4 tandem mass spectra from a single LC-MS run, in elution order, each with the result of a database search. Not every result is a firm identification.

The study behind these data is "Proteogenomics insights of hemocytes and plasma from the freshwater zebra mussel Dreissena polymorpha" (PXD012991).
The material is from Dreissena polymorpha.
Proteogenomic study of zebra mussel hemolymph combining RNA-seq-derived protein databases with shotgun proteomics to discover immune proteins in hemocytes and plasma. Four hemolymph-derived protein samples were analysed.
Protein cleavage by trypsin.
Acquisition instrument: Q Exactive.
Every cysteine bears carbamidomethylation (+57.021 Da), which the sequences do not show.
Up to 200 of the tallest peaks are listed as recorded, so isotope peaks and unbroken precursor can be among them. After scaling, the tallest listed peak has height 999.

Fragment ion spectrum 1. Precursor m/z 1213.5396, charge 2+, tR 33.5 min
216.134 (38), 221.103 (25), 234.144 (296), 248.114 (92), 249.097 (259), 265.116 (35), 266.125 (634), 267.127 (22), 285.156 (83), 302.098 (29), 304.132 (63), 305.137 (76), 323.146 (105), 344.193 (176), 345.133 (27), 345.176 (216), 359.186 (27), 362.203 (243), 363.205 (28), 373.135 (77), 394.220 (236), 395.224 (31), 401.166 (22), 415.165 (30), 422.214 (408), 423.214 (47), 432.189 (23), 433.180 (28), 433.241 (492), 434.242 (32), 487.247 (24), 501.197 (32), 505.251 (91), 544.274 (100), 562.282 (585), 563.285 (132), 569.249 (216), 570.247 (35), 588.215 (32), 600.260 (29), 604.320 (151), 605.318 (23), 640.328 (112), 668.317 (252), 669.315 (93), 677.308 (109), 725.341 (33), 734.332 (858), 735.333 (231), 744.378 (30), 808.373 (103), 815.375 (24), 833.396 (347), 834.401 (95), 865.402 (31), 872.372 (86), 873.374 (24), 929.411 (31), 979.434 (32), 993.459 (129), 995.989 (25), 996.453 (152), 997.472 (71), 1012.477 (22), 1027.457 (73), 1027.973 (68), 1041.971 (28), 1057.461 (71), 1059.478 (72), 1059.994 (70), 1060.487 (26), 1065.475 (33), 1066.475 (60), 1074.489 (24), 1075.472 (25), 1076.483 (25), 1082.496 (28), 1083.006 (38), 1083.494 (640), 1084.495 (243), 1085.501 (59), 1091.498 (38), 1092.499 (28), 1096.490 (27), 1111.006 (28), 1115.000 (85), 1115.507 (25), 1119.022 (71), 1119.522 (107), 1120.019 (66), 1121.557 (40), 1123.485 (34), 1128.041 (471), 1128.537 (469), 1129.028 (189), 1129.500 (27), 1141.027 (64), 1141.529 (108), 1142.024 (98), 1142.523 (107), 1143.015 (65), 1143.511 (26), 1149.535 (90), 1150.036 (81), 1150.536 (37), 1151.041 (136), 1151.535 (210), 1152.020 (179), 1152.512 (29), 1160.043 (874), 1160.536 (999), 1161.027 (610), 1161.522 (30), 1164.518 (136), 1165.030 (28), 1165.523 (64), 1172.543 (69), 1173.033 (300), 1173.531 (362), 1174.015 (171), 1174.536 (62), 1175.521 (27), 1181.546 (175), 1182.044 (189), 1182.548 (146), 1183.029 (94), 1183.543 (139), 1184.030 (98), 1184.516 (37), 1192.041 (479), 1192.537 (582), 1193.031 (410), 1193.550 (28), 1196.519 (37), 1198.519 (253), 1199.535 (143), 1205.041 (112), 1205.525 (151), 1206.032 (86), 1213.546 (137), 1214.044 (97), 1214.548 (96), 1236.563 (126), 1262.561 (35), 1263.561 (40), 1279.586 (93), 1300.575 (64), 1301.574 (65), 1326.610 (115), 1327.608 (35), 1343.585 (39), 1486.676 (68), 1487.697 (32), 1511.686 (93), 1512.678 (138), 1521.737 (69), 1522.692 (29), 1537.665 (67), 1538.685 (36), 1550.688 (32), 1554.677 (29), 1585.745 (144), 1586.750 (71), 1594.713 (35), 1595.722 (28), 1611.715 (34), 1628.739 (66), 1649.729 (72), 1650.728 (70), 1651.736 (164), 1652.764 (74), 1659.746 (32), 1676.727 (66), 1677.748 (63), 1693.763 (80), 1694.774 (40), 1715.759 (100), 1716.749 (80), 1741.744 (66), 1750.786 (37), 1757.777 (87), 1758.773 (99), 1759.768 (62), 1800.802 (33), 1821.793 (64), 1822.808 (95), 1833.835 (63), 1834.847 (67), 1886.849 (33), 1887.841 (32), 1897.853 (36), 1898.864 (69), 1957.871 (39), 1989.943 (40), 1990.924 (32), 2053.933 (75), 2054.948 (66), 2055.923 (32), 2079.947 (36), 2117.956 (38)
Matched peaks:
y2 +SK: 234.144
y3 +Q: 362.203
y4 +A: 433.241
y5 +E: 562.282
y6 +D: 677.308
y7 +G: 734.332
y8 +V: 833.396
y9 +Y: 996.453
y16: 1757.777
b2 +HQ: 266.125
b3 +G: 323.146
b4 +V: 422.214
b5 +M(+15.99): 569.249
b6 +V: 668.317
b7 +G: 725.341
b20++: 1096.490
y2-H2O: 216.134
y3-H2O: 344.193
y3-NH3: 345.176
y5-H2O: 544.274
y9-NH3: 979.434
b2-H2O: 248.114
b2-NH3: 249.097
b3-H2O: 305.137
b5-CH4SO: 505.251
b6-CH4SO: 604.320
a4: 394.220
int QGV: 285.156
int GDE: 302.098
int GVM(+15.99): 304.132
int GDEA: 373.135
int VGDE: 401.166
int QGVM(+15.99): 432.189
b2 M+1: 267.127
y3 M+1: 363.205
a4 M+1: 395.224
b4 M+1: 423.214
y4 M+1: 434.242
y5 M+1: 563.285
b6-CH4SO M+1: 605.318
b6 M+1: 669.315
y7 M+1: 735.333
y8 M+1: 834.401
y16 M+1: 1758.773
y16 M+2: 1759.768
Proposed peptides:
1) HQGVM(+15.99)VGMGLKDCYVGDEAQSK at M+1, fairly confident, 90%
Calculated monoisotopic mass: 2424.0872 Da
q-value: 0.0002
Protein's organism: Dreissena polymorpha

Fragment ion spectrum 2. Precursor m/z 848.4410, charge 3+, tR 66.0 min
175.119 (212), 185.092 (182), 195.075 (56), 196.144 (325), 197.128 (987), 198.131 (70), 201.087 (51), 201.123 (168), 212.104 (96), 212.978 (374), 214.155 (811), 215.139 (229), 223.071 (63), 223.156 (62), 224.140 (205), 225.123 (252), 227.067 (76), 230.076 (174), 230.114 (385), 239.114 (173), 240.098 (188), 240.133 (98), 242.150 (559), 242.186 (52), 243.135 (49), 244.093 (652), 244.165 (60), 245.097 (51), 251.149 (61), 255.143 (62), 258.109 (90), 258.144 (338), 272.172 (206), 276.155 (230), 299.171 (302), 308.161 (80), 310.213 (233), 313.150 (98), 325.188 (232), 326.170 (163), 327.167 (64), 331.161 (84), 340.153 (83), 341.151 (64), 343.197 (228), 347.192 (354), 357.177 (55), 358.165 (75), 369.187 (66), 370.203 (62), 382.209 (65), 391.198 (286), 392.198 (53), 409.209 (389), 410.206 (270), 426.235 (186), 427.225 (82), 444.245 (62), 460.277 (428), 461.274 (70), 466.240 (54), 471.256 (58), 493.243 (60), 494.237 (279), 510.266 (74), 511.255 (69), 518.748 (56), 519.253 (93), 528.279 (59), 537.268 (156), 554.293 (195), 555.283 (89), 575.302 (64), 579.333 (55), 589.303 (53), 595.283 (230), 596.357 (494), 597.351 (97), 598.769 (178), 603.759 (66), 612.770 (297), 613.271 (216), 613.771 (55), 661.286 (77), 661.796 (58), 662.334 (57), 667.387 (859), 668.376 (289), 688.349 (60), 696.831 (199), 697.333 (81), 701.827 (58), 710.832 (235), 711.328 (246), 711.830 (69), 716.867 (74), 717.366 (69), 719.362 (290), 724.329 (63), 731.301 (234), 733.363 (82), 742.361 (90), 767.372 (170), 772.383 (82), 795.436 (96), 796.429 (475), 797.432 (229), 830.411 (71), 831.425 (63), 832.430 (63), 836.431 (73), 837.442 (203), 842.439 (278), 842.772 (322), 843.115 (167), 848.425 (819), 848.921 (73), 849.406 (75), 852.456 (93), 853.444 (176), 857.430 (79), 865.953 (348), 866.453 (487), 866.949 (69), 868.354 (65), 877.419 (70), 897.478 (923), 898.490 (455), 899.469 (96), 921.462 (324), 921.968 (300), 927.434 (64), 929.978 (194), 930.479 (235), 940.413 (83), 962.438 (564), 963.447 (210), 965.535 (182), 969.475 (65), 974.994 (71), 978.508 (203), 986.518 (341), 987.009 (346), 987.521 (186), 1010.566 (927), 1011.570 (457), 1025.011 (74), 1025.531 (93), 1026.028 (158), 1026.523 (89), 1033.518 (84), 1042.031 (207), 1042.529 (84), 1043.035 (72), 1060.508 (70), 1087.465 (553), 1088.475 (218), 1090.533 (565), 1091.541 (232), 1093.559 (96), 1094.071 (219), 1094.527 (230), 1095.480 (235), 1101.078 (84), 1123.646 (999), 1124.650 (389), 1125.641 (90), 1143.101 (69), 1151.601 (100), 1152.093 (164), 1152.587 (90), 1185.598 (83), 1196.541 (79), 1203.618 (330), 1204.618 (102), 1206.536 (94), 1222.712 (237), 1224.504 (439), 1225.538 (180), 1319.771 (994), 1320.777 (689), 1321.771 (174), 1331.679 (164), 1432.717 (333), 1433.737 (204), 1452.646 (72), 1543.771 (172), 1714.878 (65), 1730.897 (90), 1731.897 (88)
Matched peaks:
y1 +R: 175.119
y2 +P: 272.172
y5 +PLN: 596.357
y6 +A: 667.387
y7 +E: 796.429
y8 +T: 897.478
y9 +L: 1010.566
y10 +L: 1123.646
y11 +V: 1222.712
y12 +P: 1319.771
y17++: 974.994
y18++ +T: 1025.531
y19++ +H: 1094.071
b2 +DQ: 244.093
b3 +L: 357.177
b4 +H: 494.237
b5 +T: 595.283
b6 +F: 742.361
b9 +SEE: 1087.465
b10++ +H: 612.770
b11++ +P: 661.286
b12++ +V: 710.832
b13++ +L: 767.372
y2-NH3: 255.143
y3-NH3: 369.187
y5-NH3: 579.333
b2-NH3: 227.067
b3-NH3: 340.153
b6-H2O: 724.329
b8-H2O: 940.413
b10-H2O: 1206.536
b10-H2O++: 603.759
b12-H2O++: 701.827
a4: 466.240
prec-H2O+++: 842.439
int PVL: 310.213
int PLN: 325.188
b2 M+1: 245.097
b10++ M+1: 613.271
b10++ M+2: 613.771
b12++ M+1: 711.328
b12++ M+2: 711.830
y7 M+1: 797.432
prec-H2O+++ M+1: 842.772
y9 M+1: 1011.570
y18++ M+1: 1026.028
y18++ M+2: 1026.523
b9 M+1: 1088.475
y10 M+1: 1124.650
y12 M+1: 1320.777
y12 M+2: 1321.771
Proposed peptides:
1) DQLHTFSEEHPVLLTEAPLNPR, fairly confident, 90%
Calculated monoisotopic mass: 2542.2816 Da
Mass error: +7.7 ppm
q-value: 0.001
Protein's organism: Dreissena polymorpha
Another precursor seems to contribute: QLTTQLQGLQTQLKNEGSDLAEK (3+, m/z 848.45): b2 242.150, y2 276.155, b3 343.197, y3 347.192, b4 444.245, y4 460.277, y5 575.302, y6 662.334, y7 719.362, y9 962.438, y10 1090.533, y11 1203.618, y12 1331.679, y16 1730.897

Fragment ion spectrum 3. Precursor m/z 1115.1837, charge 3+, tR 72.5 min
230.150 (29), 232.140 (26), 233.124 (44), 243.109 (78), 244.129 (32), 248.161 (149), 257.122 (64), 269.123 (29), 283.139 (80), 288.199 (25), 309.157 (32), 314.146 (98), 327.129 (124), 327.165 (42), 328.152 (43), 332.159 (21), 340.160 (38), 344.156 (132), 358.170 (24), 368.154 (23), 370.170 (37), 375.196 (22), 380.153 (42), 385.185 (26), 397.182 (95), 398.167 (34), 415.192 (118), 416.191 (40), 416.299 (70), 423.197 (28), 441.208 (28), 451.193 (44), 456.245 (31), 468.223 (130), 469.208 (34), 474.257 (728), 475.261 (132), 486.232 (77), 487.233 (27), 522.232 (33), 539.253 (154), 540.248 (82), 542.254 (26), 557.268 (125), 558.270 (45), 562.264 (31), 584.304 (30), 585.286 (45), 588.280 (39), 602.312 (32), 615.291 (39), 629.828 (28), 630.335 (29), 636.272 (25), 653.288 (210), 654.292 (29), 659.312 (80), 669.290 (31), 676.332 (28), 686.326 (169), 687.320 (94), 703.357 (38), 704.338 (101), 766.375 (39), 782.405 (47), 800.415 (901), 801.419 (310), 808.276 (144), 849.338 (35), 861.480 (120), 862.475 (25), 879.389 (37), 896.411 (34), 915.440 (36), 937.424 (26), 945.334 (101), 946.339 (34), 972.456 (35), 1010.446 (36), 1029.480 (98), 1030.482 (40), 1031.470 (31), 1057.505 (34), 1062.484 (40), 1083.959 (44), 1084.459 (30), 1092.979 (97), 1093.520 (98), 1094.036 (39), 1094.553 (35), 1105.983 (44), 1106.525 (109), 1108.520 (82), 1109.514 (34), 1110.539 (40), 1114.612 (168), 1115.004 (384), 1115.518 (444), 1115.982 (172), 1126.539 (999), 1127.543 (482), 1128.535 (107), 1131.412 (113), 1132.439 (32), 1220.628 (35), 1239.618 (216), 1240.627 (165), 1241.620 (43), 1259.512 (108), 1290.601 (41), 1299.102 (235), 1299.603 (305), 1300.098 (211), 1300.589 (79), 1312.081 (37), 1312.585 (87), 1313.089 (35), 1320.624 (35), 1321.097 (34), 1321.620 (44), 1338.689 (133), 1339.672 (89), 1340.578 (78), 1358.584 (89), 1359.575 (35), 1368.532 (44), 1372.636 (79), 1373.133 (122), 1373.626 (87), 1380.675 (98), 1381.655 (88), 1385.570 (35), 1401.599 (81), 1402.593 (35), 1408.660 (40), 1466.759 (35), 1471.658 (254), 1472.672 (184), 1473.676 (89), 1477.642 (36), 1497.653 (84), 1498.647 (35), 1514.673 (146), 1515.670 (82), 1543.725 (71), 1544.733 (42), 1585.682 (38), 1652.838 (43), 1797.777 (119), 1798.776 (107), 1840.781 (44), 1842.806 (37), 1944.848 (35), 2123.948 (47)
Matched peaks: no ion series assigned
Proposed peptides: none found

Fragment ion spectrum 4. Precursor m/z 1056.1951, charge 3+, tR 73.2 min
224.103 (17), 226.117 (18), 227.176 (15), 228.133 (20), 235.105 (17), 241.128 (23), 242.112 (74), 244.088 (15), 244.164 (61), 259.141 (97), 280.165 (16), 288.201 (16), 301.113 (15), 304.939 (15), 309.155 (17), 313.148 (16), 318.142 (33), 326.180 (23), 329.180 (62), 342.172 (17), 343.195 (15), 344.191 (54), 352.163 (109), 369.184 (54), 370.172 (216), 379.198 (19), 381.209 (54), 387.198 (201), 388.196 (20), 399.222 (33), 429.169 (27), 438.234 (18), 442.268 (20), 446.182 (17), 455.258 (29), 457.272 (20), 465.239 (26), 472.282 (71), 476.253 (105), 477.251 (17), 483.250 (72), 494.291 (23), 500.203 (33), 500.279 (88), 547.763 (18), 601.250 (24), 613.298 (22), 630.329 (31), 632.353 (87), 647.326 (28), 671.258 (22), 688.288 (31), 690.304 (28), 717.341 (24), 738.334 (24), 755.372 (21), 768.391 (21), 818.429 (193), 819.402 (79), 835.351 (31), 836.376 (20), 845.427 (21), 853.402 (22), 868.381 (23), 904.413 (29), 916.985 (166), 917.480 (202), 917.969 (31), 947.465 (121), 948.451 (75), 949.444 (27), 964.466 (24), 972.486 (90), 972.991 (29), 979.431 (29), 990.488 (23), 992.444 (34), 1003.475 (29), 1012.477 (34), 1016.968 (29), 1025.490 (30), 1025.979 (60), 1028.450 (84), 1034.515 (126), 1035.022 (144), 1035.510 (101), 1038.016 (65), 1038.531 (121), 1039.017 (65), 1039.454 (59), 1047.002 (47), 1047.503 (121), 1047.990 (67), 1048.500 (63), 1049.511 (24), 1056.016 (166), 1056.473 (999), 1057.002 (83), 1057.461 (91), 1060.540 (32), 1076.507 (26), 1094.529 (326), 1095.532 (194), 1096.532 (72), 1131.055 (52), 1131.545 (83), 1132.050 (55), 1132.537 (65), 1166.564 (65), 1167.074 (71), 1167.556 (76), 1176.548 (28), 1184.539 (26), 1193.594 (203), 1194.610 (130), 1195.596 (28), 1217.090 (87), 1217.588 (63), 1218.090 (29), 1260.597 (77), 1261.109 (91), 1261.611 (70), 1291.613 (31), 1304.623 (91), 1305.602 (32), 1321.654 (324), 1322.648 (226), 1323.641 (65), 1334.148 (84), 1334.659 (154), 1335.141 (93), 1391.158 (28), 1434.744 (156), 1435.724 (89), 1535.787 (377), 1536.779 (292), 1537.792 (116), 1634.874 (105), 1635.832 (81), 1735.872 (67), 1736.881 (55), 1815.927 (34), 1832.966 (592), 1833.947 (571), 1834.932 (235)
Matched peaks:
y3 +MTK: 379.198
y4 +P: 476.253
y5 +R: 632.353
y6++ +E: 381.209
y7 +G: 818.429
y8 +E: 947.465
y9 +F: 1094.529
y9++: 547.763
y10 +V: 1193.594
y11 +Q: 1321.654
y12 +I: 1434.744
y13 +T: 1535.787
y13++: 768.391
y14 +V: 1634.874
y15 +T: 1735.872
y16 +P: 1832.966
y16++: 916.985
y18++ +NQ: 1038.016
y20++ +AD: 1131.055
y21++ +A: 1166.564
y22++ +T: 1217.090
y23++ +S: 1260.597
y24++ +F: 1334.148
b2 +K(+43.01)S: 259.141
b3 +Q: 387.198
b4 +I: 500.279
b12: 1334.659
y9-H2O: 1076.507
y10-NH3: 1176.548
y11-NH3: 1304.623
y16-NH3: 1815.927
y17-NH3++: 972.486
b2-H2O: 241.128
b2-NH3: 242.112
b3-H2O: 369.184
b3-NH3: 370.172
b4-NH3: 483.250
b5-NH3: 630.329
b6-NH3: 717.341
int QP: 226.117
int QV: 228.133
int FS: 235.105
int ADN: 301.113
int SQI: 329.180
int TIQ: 343.195
int PTVT: 399.222
int ADNQ: 429.169
int VTIQ: 442.268
y16++ M+1: 917.480
y17-NH3++ M+1: 972.991
y9 M+1: 1095.532
y9 M+2: 1096.532
y21++ M+1: 1167.074
y22++ M+1: 1217.588
y22++ M+2: 1218.090
y23++ M+1: 1261.109
y23++ M+2: 1261.611
y11 M+1: 1322.648
y11 M+2: 1323.641
y13 M+1: 1536.779
y13 M+2: 1537.792
y15 M+1: 1736.881
Proposed peptides:
1) K(+43.01)SQIFSTAADNQPTVTIQVFEGERPMTK, fairly confident, 85%
Calculated monoisotopic mass: 3165.5765 Da
Mass error: -4.1 ppm
Protein's organism: Dreissena polymorpha